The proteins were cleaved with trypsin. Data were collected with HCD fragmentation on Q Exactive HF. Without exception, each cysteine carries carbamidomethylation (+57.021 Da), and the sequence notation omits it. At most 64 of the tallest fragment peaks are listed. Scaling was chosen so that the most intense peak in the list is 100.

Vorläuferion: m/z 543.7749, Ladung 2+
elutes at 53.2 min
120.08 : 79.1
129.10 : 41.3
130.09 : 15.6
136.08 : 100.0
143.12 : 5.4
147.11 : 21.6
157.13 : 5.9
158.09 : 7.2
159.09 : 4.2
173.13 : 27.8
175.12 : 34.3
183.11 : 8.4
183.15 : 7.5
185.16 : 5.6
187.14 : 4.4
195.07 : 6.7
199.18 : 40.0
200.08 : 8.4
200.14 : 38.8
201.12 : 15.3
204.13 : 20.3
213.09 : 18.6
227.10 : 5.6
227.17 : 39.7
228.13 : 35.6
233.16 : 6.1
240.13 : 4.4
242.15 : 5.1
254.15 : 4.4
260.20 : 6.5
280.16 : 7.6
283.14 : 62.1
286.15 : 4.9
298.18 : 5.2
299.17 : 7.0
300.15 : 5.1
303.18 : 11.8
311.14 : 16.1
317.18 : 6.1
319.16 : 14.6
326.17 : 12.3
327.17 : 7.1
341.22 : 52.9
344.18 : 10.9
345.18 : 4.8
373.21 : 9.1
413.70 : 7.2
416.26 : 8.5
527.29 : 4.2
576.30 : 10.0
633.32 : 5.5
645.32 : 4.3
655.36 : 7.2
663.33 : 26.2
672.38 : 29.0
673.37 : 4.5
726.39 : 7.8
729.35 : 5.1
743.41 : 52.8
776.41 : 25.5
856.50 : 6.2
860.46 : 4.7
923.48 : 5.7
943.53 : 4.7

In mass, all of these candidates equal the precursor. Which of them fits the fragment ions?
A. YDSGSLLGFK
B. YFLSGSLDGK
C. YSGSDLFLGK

Answer: B
Matching the b and y ions to the spectrum gives 2 for A, 8 for B and 3 for C.

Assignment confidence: 0.99
Fragment ions: 120.08 (Imm-F), 129.10 (y1-H2O), 130.09 (y1-NH3), 136.08 (Imm-Y), 147.11 (y1), 204.13 (y2), 283.14 (a2), 311.14 (b2), 319.16 (y3), 345.18 (int. LSGS), 576.30 (y6), 645.32 (y7-H2O), 663.33 (y7), 776.41 (y8), 923.48 (y9)